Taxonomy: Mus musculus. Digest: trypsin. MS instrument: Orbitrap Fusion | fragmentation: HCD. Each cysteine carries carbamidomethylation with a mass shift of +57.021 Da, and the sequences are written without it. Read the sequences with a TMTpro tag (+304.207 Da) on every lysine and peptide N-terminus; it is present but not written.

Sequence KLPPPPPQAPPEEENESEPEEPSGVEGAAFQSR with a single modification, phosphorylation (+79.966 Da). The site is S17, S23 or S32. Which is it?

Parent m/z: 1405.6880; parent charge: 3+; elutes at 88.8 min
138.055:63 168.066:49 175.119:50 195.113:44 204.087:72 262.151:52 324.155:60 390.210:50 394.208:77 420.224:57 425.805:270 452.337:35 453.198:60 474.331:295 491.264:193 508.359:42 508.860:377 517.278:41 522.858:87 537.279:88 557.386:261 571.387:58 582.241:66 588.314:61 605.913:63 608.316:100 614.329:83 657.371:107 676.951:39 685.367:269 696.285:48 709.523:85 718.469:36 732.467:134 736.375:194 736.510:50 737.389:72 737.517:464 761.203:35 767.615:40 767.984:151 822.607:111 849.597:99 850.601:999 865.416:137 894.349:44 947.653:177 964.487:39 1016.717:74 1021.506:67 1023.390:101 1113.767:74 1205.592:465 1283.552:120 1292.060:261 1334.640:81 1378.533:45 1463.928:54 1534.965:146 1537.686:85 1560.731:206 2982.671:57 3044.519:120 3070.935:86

Assigned site S17: KLPPPPPQAPPEEENES[Phospho]EPEEPSGVEGAAFQSR. There is a fit between y12 at 1205.592, y13 at 1334.640 and y15 at 1560.731 and S17, and none between y12 at 1205.592, y13 at 1334.640 and y15 at 1560.731 and S23. The assignment to S17 agrees with y7 at 736.375, y12 at 1205.592 and y15 at 1560.731, while the assignment to S32 does not.

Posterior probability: 99%
Explained peaks: 175.119 = y1 +R, 262.151 = y2 +S, 390.210 = y3 +Q, 537.279 = y4 +F, 608.316 = y5 +A, 736.375 = y7 +GA, 865.416 = y8 +E, 964.487 = y9 +V, 1021.506 = y10 +G, 1205.592 = y12 +PS, 1334.640 = y13 +E, 1560.731 = y15 +PE, 737.517 = b1 +K, 850.601 = b2 +L, 425.805 = b2^2, 947.653 = b3 +P, 474.331 = b3^2, 522.858 = b4^2 +P, 571.387 = b5^2 +P, 1463.928 = b8 +PPQ, 732.467 = b8^2, 1534.965 = b9 +A, 767.984 = b9^2, 1292.060 = y24-H3PO4^2, 709.523 = a1, 822.607 = a2, 195.113 = internal PP, 324.155 = internal PPE, 394.208 = internal PPQA, 420.224 = internal PPPQ, 453.198 = internal PPEE, 491.264 = internal PPPQA, 517.278 = internal PPPPQ, 582.241 = internal PPEEE, 588.314 = internal PPPPQA, 614.329 = internal PPPPPQ, 696.285 = internal PPEEEN